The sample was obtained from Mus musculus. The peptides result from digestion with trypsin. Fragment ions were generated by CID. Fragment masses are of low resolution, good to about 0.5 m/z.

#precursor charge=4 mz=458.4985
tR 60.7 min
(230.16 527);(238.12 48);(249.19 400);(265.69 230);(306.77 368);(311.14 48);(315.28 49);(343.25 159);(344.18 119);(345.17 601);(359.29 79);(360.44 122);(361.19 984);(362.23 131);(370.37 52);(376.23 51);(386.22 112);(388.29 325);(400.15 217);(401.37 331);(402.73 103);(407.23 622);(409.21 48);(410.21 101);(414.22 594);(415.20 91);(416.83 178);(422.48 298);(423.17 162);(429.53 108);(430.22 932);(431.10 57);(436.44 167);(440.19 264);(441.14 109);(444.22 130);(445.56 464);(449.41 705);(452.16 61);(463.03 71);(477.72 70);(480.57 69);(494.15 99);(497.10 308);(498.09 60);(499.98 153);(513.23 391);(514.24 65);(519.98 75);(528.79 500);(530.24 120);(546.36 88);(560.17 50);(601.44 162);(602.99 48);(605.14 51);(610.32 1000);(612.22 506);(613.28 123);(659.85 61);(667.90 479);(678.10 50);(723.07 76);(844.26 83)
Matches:
1. [+229.1629]-VALVYGQMNEPPGAR, probability 99%
Modifications: a TMT 6/10/11-plex tag on the N-terminus | Theoretical neutral mass: 1829.9661 Da | Explained intensity: 30% | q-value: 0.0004 | From protein: ATP synthase F(1) complex catalytic subunit beta, mitochondrial (Atp5f1b, P56480) | Species: Mus musculus | Observed mass: 1829.965 Da | Stretches of unproven order: V1-L3, N9-E10, P11-R15
Assignments:
y5+ 497.10
y5++ 249.19
y8++ +MNE 436.44
y10++ +GQ 528.79
y11++ +Y 610.32
y12++ +V 659.85
b3+ +[+229.1629]-VAL 513.23
b4+ +V 612.22
b6++ +YG 416.83
b8++ +QM 546.36
b10++ +NE 667.90
y4+ or b2+ 400.15
y5+ isotope 498.09
b3+ isotope 514.24
b4+ isotope 613.28